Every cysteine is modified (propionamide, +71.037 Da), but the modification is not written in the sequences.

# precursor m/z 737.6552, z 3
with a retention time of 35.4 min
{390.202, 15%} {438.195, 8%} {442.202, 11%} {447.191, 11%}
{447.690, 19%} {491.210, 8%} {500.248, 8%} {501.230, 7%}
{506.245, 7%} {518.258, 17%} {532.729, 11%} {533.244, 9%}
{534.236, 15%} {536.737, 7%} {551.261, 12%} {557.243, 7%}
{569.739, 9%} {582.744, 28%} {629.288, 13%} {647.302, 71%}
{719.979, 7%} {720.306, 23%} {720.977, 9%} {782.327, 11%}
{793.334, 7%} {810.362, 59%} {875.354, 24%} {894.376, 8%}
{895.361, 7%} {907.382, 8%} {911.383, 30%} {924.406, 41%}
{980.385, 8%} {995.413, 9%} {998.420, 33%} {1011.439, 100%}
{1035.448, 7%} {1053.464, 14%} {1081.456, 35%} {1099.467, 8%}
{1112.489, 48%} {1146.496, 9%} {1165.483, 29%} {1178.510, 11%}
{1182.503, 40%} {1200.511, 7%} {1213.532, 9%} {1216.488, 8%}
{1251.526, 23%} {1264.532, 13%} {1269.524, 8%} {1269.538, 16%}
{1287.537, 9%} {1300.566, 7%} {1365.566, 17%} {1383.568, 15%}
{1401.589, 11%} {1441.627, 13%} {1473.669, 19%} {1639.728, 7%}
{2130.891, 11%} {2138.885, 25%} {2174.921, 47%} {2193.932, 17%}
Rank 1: QDGHLWCSTTSNYEQDQK 99%
Chemical formula: C92H135N27O35S
Monoisotopic mass: 2209.9335 Da
Precursor error: +4.7 ppm
Matched intensity: 59%
From protein: Fibronectin (FN1, P02751)
Location: 380-397
Observed mass: 2209.944 Da
Fragment assignments: 390.20 y3, 518.26 y4, 647.30 y5, 810.36 y6, 924.41 y7, 1011.44 y8, 1112.49 y9, 1213.53 y10, 1300.57 y11, 551.26 b5, 911.38 b7, 998.42 b8, 1099.47 b9, 1200.51 b10, 1287.54 b11, 1401.59 b12, 500.25 y4-H2O, 501.23 y4-NH3, 629.29 y5-H2O, 793.33 y6-NH3, 907.38 y7-NH3, 533.24 b5-H2O, 534.24 b5-NH3, 720.31 b6-NH3, 447.19 b7-H2O(2+), 1081.46 b9-H2O, 1182.50 b10-H2O, 1269.54 b11-H2O, 1383.57 b12-H2O

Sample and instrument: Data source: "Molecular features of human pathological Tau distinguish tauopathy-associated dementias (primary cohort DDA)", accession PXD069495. The sample analysed here came from Homo sapiens. The digest was prepared with trypsin. Note that the instrument was timsTOF Pro.